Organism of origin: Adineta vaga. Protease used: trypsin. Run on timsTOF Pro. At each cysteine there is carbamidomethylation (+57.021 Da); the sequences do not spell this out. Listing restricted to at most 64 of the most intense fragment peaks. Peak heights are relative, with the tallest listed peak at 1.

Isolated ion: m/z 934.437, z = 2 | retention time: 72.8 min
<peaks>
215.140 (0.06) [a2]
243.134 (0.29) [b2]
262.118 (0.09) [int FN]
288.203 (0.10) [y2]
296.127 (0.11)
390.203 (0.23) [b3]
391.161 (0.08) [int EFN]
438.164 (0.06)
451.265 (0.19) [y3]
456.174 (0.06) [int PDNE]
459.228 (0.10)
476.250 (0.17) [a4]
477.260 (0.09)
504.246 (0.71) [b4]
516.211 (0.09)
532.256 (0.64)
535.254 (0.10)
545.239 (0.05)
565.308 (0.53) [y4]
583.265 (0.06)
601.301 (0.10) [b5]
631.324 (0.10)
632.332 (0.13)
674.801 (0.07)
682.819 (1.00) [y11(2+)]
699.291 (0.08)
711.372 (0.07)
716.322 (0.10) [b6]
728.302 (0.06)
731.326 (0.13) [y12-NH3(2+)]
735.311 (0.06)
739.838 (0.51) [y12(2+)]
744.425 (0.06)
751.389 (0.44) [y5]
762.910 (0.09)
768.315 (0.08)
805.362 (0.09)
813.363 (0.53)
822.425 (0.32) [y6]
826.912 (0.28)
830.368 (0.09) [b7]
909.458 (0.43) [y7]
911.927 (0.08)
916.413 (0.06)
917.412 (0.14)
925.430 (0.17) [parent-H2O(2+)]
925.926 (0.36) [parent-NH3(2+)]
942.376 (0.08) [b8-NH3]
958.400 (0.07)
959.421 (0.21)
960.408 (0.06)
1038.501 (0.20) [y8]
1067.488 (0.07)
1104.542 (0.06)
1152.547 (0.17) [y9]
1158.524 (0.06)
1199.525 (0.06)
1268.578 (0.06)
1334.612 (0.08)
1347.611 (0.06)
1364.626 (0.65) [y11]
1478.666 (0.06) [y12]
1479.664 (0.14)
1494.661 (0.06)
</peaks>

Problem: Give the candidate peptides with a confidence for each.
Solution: IEFNPDNESAWNYLR (prob. 99%)